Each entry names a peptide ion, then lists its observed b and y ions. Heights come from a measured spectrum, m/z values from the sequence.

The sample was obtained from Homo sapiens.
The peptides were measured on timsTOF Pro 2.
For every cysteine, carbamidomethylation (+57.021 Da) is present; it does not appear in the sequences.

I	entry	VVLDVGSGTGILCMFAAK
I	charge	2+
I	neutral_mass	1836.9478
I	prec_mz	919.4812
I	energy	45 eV
• 289.187 — 966 [y3];
• 312.228 — 999 [b3];
• 427.255 — 598 [b4];
• 436.255 — 672 [y4];
• 526.324 — 180 [b5];
• 567.296 — 819 [y5];
• 670.377 — 549 [b7];
• 727.327 — 516 [y6];
• 727.398 — 778 [b8];
• 828.446 — 188 [b9];
• 840.411 — 884 [y7];
• 885.468 — 491 [b10];
• 953.495 — 950 [y8];
• 998.552 — 688 [b11];
• 1010.516 — 532 [y9];
• 1111.564 — 360 [y10];
• 1168.585 — 639 [y11];
• 1255.617 — 712 [y12];
• 1271.666 — 459 [b13];
• 1312.639 — 712 [y13];
• 1411.707 — 958 [y14];
• 1526.734 — 679 [y15]

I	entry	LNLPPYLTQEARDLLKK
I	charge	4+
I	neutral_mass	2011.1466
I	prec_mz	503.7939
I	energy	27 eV
• 275.208 — 502 [y2];
• 438.271 — 290 [b4];
• 535.324 — 620 [b5];
• 550.825 — 802 [y9++];
• 601.349 — 999 [y10++];
• 616.403 — 443 [y5];
• 657.891 — 640 [y11++];
• 698.387 — 69 [b6];
• 739.422 — 625 [y12++];
• 787.949 — 723 [y13++];
• 836.475 — 866 [y14++]

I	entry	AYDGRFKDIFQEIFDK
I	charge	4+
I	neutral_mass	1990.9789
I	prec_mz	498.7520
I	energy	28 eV
• 262.140 — 468 [y2];
• 409.208 — 503 [y3];
• 522.292 — 673 [y4];
• 651.335 — 999 [y5];
• 779.393 — 425 [y6];
• 926.462 — 524 [y7]

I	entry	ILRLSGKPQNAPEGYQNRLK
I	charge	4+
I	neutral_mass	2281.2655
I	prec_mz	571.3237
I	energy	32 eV
• 383.277 — 243 [b3];
• 416.298 — 34 [y3];
• 433.285 — 459 [b8++];
• 439.746 — 985 [y7++];
• 496.361 — 358 [b4];
• 497.314 — 219 [b9++];
• 530.341 — 526 [y4];
• 552.793 — 702 [y9++];
• 554.335 — 483 [b10++];
• 583.393 — 277 [b5];
• 588.312 — 395 [y10++];
• 589.854 — 999 [b11++];
• 640.414 — 260 [b6];
• 645.333 — 567 [y11++];
• 658.399 — 533 [y5];
• 702.902 — 314 [b13++];
• 709.363 — 324 [y12++];
• 731.412 — 368 [b14++];
• 757.889 — 226 [y13++];
• 768.509 — 371 [b7];
• 812.944 — 726 [b15++];
• 821.463 — 37 [y6];
• 993.620 — 209 [b9];
• 1007.527 — 327 [y8];
• 1104.580 — 432 [y9];
• 1178.700 — 192 [b11];
• 1417.718 — 132 [y12]

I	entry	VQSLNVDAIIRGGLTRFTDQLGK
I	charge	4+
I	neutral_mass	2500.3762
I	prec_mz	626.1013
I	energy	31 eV
• 315.166 — 730 [b3];
• 445.277 — 999 [y4];
• 873.505 — 608 [y16++];
• 931.018 — 791 [y17++];
• 971.547 — 825 [b18++];
• 980.552 — 356 [y18++];
• 1029.061 — 938 [b19++];
• 1037.574 — 739 [y19++]

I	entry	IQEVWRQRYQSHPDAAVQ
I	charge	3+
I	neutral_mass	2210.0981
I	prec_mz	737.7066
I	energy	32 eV
• 388.219 — 449 [y4];
• 600.299 — 251 [y6];
• 656.340 — 999 [b5];
• 694.365 — 53 [b10++];
• 806.411 — 410 [b12++];
• 947.969 — 386 [b15++];
• 983.488 — 502 [b16++];
• 985.485 — 613 [y16++];
• 1033.022 — 695 [b17++]

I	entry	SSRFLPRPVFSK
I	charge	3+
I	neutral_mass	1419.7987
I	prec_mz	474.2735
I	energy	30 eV
• 234.145 — 507 [y2];
• 331.172 — 232 [b3];
• 381.213 — 319 [y3];
• 422.743 — 729 [b7++];
• 471.269 — 627 [b8++];
• 478.241 — 526 [b4];
• 520.804 — 796 [b9++];
• 577.334 — 637 [y5];
• 591.325 — 685 [b5];
• 594.338 — 502 [b10++];
• 623.875 — 521 [y10++];
• 637.854 — 772 [b11++];
• 667.391 — 372 [y11++];
• 688.378 — 999 [b6];
• 830.488 — 661 [y7];
• 844.479 — 391 [b7];
• 941.532 — 241 [b8];
• 943.572 — 227 [y8];
• 1187.668 — 236 [b10]

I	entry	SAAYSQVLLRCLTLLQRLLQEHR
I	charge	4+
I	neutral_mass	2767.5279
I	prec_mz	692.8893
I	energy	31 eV
• 230.114 — 954 [b3];
• 312.178 — 556 [y2];
• 393.177 — 781 [b4];
• 596.849 — 999 [y9++];
• 608.267 — 706 [b6];
• 625.322 — 511 [b11++];
• 653.391 — 992 [y10++];
• 682.363 — 894 [y5];
• 703.915 — 841 [y11++];
• 707.336 — 451 [b7];
• 795.447 — 428 [y6];
• 820.420 — 488 [b8]

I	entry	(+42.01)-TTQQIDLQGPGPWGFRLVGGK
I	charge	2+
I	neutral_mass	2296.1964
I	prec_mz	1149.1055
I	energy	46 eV
• 501.230 — 435 [b4];
• 614.314 — 976 [b5];
• 729.341 — 999 [b6];
• 1270.705 — 623 [y12];
• 1327.727 — 317 [y13]

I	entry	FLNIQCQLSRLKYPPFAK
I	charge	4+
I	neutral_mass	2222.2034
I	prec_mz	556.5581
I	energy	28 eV
• 261.160 — 250 [b2];
• 462.271 — 264 [y4];
• 488.287 — 349 [b4];
• 559.324 — 526 [y5];
• 560.337 — 441 [y9++];
• 630.830 — 247 [b10++];
• 660.395 — 238 [y11++];
• 722.387 — 81 [y6];
• 724.425 — 302 [y12++];
• 804.440 — 436 [y13++];
• 832.951 — 244 [b13++];
• 850.482 — 238 [y7];
• 868.469 — 999 [y14++];
• 930.003 — 84 [b15++];
• 1038.575 — 136 [y17++]

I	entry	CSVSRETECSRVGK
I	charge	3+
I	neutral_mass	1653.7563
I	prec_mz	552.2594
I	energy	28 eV
• 546.336 — 202 [y5];
• 611.304 — 733 [y10++];
• 654.820 — 999 [y11++];
• 704.354 — 618 [y12++];
• 706.366 — 433 [y6];
• 747.870 — 502 [y13++];
• 820.362 — 347 [b7];
• 835.409 — 375 [y7];
• 949.404 — 595 [b8]